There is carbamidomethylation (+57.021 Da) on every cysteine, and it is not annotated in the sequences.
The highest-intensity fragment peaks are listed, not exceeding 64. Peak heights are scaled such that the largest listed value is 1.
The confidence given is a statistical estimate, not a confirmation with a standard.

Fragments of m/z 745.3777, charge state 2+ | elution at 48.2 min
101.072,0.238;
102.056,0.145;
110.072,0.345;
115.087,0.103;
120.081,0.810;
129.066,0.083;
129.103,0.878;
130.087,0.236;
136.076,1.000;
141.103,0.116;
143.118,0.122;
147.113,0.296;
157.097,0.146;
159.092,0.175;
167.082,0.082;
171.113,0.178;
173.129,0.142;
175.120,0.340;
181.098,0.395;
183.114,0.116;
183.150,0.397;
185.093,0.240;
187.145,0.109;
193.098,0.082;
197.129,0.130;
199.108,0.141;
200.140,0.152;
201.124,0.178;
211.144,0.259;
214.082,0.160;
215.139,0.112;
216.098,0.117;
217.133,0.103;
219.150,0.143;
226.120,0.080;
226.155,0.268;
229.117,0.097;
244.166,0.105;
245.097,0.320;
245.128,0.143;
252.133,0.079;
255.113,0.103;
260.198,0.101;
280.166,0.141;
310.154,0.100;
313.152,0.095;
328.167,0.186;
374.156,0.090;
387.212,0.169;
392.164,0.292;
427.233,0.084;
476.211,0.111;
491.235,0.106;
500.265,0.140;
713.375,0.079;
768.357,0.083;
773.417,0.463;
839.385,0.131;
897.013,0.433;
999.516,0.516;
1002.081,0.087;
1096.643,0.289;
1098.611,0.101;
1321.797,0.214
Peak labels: y1 +K 147.113 | y2 +L 260.198 | y8 999.516 | y8++ 500.265 | b2 +M[+15.9949]P 245.097 | b3 +F 392.164 | b4 +V 491.235 | y1-H2O 129.103 | y1-NH3 130.087 | b2-CH4SO 181.098 | b3-CH4SO 328.167 | b3-H2O 374.156 | b4-CH4SO 427.233 | prec-CH4SO++ 713.375 | int PTN 313.152 | immonium F 120.081 | immonium Y 136.076
Top candidate: M[+15.9949]PFVPTNYYTLK - 90%
Mods: oxidation on M1
Chemical formula: C71H104N14O19S
Precursor error: +5.7 ppm
Explained intensity: 42%
Bond coverage: 5 of 11
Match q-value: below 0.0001
Source protein: Aminomethyltransferase, mitochondrial (AMT, P48728)
Neutral mass: 1488.741 Da

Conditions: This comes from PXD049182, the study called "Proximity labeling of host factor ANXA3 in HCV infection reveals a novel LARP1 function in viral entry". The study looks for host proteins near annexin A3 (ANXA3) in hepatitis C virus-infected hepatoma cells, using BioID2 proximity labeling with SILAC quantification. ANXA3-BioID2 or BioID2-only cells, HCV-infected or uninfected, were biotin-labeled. The sample: organism: Homo sapiens; hepatitis C virus; strain: Huh7.5; material: cell lysate streptavidin pull-down; extract: biotinylated proteins, streptavidin enrichment, in-gel trypsin digest. Peptides were generated by digestion with trypsin. Measured on Q Exactive (HCD).